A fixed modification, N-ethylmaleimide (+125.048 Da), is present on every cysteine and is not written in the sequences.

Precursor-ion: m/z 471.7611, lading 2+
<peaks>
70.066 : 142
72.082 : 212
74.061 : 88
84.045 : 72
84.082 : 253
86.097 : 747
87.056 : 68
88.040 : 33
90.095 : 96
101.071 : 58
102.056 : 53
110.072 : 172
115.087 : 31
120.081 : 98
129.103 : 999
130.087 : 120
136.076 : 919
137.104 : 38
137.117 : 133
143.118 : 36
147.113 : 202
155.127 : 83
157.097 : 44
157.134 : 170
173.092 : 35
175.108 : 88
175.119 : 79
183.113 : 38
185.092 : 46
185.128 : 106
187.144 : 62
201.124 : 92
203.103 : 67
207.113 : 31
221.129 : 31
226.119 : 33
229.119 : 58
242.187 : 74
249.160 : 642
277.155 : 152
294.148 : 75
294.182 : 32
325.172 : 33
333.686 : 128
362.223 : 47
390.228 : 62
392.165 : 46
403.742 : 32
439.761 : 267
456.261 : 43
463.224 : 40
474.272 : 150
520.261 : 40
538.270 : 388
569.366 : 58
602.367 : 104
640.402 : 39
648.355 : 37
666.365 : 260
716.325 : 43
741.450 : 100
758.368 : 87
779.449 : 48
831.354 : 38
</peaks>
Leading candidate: YLKPFM[Oxidation]K
Probability correct: 0.99
Modified residues: oxidation on M6; Elemental formula: C46H71N9O10S; Monoisotopic mass: 941.5045 Da; Error: +3.4 ppm; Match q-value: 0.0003; From protein: Acyl-coenzyme A oxidase 1 (Acox1, Q7KML2); Protein's organism: Drosophila melanogaster; Observed mass: 941.508 Da
Identified fragments:
<peaks>
70.066 : 142 [immonium P]
72.082 : 212 [?]
74.061 : 88 [?]
84.045 : 72 [?]
84.082 : 253 [immonium K-NH3]
86.097 : 747 [immonium L/I]
87.056 : 68 [?]
88.040 : 33 [?]
90.095 : 96 [?]
101.071 : 58 [?]
102.056 : 53 [?]
110.072 : 172 [?]
115.087 : 31 [?]
120.081 : 98 [immonium F]
129.103 : 999 [y1-H2O]
130.087 : 120 [y1-NH3]
136.076 : 919 [immonium Y]
137.104 : 38 [?]
137.117 : 133 [?]
143.118 : 36 [?]
147.113 : 202 [y1]
155.127 : 83 [?]
157.097 : 44 [?]
157.134 : 170 [?]
173.092 : 35 [?]
175.108 : 88 [?]
175.119 : 79 [?]
183.113 : 38 [?]
185.092 : 46 [?]
185.128 : 106 [?]
187.144 : 62 [?]
201.124 : 92 [?]
203.103 : 67 [?]
207.113 : 31 [?]
221.129 : 31 [?]
226.119 : 33 [?]
229.119 : 58 [?]
242.187 : 74 [int. LK]
249.160 : 642 [a2]
277.155 : 152 [b2]
294.148 : 75 [y2]
294.182 : 32 [?]
325.172 : 33 [y5-NH3 2+]
333.686 : 128 [y5 2+]
362.223 : 47 [?]
390.228 : 62 [y6 2+]
392.165 : 46 [int. PFM[Oxidation]]
403.742 : 32 [?]
439.761 : 267 [precursor-CH4SO 2+]
456.261 : 43 [?]
463.224 : 40 [?]
474.272 : 150 [y4-CH4SO]
520.261 : 40 [y4-H2O]
538.270 : 388 [y4]
569.366 : 58 [?]
602.367 : 104 [y5-CH4SO]
640.402 : 39 [?]
648.355 : 37 [?]
666.365 : 260 [y5]
716.325 : 43 [?]
741.450 : 100 [?]
758.368 : 87 [?]
779.449 : 48 [y6]
831.354 : 38 [?]
</peaks>

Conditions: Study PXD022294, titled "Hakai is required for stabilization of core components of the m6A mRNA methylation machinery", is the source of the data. The sample was sourced from Drosophila melanogaster. Recorded for this sample: strain: S2R+; material: cells; silac mix: Hakai knockdown (heavy) vs lacZ control knockdown (light), forward. Protein digestion was performed with trypsin. Acquired on Q Exactive Plus with HCD.